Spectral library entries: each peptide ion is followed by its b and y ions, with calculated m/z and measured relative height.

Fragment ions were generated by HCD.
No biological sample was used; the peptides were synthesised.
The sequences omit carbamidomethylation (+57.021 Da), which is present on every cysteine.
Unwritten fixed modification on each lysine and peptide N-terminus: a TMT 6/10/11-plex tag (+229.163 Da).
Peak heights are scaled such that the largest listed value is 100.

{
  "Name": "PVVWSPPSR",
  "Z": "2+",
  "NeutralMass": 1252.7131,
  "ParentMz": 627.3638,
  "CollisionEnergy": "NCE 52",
  "x": [175.119,262.151,327.223,359.204,426.291,456.257,525.360,543.289,711.439,729.368,798.471,828.436],
  "i": [83.01,6.00,9.00,17.00,100.00,50.00,64.99,14.00,13.00,5.00,7.00,3.00],
  "assignment": ["y1","y2","b1","y3","b2","y4","b3","y5","b4","y6","b5","y7"]
}

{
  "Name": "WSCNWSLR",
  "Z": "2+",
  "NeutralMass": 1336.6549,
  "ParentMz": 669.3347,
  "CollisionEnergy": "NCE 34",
  "x": [175.119,288.203,375.235,416.250,503.282,561.314,663.312,675.357,777.355,835.388,922.420,963.434,1050.466,1163.551],
  "i": [100.00,12.00,10.00,42.99,14.00,13.00,18.01,12.00,60.99,10.00,60.01,24.00,29.00,16.00],
  "assignment": ["y1","y2","y3","b1","b2","y4","b3","y5","b4","y6","y7","b5","b6","b7"]
}

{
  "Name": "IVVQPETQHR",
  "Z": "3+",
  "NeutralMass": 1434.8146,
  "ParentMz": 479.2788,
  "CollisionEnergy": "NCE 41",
  "x": [175.119,312.178,343.254,384.193,440.236,442.323,541.284,541.391,669.450,670.327,767.379],
  "i": [31.01,7.00,52.98,2.00,5.00,100.00,22.00,40.99,7.00,11.00,32.01],
  "assignment": ["y1","y2","b1","y6^2+","y3","b2","y4","b3","b4","y5","y6"]
}

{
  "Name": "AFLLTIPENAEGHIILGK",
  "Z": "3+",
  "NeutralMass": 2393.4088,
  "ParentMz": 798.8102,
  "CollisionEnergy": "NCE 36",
  "x": [301.207,376.276,433.297,448.276,546.381,561.360,640.880,659.465,674.444,753.927,772.549,775.492,811.941,868.483,888.576,966.630,1428.794,1485.815,1506.848],
  "i": [5.00,11.00,46.00,10.00,64.01,24.00,6.00,100.00,25.00,20.00,45.00,49.00,37.01,22.00,75.98,7.00,11.00,24.00,10.00],
  "assignment": ["b1","y1","y2","b2","y3","b3","y10^2+","y4","b4","y12^2+","y5","b5","b13^2+","b14^2+","b6","y7","b11","b12","y12"]
}

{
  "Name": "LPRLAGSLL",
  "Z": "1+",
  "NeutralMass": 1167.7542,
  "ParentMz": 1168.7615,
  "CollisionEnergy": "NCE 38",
  "x": [343.254,596.408,709.492,826.515,837.551,924.583,1037.667],
  "i": [100.00,23.00,4.00,34.01,6.00,7.00,10.00],
  "assignment": ["b1","b3","b4","y8","b6","b7","b8"]
}

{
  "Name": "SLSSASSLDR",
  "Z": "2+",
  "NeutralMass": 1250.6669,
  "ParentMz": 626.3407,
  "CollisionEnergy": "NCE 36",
  "x": [175.119,290.146,317.202,403.230,430.286,517.318,577.294,604.350,648.331,675.387,735.363,762.419,822.395,849.452,935.479,962.536,1077.562],
  "i": [100.00,4.00,25.00,3.00,16.00,12.00,3.00,21.00,5.00,21.00,11.00,16.00,28.00,26.00,21.00,5.00,66.02],
  "assignment": ["y1","y2","b1","y3","b2","b3","y5","b4","y6","b5","y7","b6","y8","b7","y9","b8","b9"]
}

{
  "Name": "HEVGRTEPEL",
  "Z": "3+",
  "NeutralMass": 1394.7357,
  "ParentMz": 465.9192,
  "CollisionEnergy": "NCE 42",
  "x": [132.102,184.118,248.639,298.174,326.684,358.197,367.229,404.735,455.259,496.272,519.780,568.307,595.340,632.828,652.362,801.410,900.479],
  "i": [54.00,18.01,15.00,5.00,2.00,5.00,81.98,30.00,15.00,56.01,100.00,11.00,11.00,7.00,8.00,5.00,1.00],
  "assignment": ["y1","b1^2+","b2^2+","b3^2+","b4^2+","y3","b1","b5^2+","b6^2+","b2","b7^2+","b8^2+","b3","b9^2+","b4","y7","y8"]
}

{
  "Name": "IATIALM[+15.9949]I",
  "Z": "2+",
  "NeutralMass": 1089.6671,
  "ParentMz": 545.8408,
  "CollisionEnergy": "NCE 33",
  "x": [132.102,279.137,343.254,392.221,414.291,515.339,628.423,699.460,812.544,959.580],
  "i": [2.00,33.01,4.00,5.00,4.00,15.00,36.01,100.00,42.99,4.00],
  "assignment": ["y1","y2","b1","y3","b2","b3","b4","b5","b6","b7"]
}

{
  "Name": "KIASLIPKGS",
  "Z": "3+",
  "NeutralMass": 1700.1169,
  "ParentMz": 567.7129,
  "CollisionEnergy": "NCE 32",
  "x": [294.218,309.195,350.760,365.737,386.278,429.794,486.336,520.329,542.878,587.428,617.382,730.466,843.550,858.581,930.582,971.665,1001.619,1084.749],
  "i": [7.35,14.71,10.30,1.47,20.59,30.88,80.86,5.88,80.86,1.47,100.00,8.83,1.47,2.94,4.41,5.88,1.47,8.83],
  "assignment": ["b1^2+","y4^2+","b2^2+","y5^2+","b3^2+","b4^2+","b5^2+","y3","b6^2+","b1","y4","y5","y6","b4","y7","b5","y8","b6"]
}

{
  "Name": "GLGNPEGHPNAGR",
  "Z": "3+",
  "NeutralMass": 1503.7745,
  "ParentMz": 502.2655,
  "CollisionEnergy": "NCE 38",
  "x": [175.119,257.640,287.192,303.178,326.170,354.680,400.276,417.220,457.297,467.728,496.262,514.273,571.340,651.332,708.354,797.435,854.457,934.449],
  "i": [21.00,6.00,3.00,4.00,5.00,6.00,6.00,5.00,13.00,6.00,6.00,100.00,66.99,6.00,20.00,15.00,29.00,5.00],
  "assignment": ["y1","y5^2+","b1","y3","y6^2+","y7^2+","b2","y4","b3","y9^2+","b8^2+","y5","b4","y6","y7","b6","b7","y9"]
}

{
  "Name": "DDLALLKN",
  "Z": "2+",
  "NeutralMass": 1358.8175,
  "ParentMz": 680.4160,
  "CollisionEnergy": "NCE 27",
  "x": [345.197,460.224,490.319,573.308,603.403,614.389,644.345,716.487,757.429,787.524,870.513,900.608,1015.635],
  "i": [18.01,60.01,16.00,14.00,18.99,100.00,18.99,16.00,22.00,16.00,17.00,37.99,10.00],
  "assignment": ["b1","b2","y2","b3","y3","b7^2+","b4","y4","b5","y5","b6","y6","y7"]
}

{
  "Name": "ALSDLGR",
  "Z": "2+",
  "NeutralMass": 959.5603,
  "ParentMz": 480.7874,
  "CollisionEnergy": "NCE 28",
  "x": [175.119,232.140,301.207,345.224,414.291,501.323,547.283,616.350,660.367,729.434,786.456],
  "i": [15.00,1.00,6.00,100.00,5.00,1.00,2.00,95.02,4.00,9.00,9.00],
  "assignment": ["y1","y2","b1","y3","b2","b3","y5","b4","y6","b5","b6"]
}

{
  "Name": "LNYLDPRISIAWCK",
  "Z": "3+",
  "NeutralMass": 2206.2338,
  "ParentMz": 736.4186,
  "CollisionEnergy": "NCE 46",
  "x": [343.254,376.276,457.297,536.306,620.361,631.866,680.392,722.386,733.445,793.423,848.472,906.507,993.539,1106.623],
  "i": [77.00,60.01,100.00,54.98,60.99,2.00,64.01,32.01,27.00,39.99,100.00,9.00,17.00,9.00],
  "assignment": ["b1","y1","b2","y2","b3","y8^2+","y9^2+","y3","b4","y4","b5","y5","y6","y7"]
}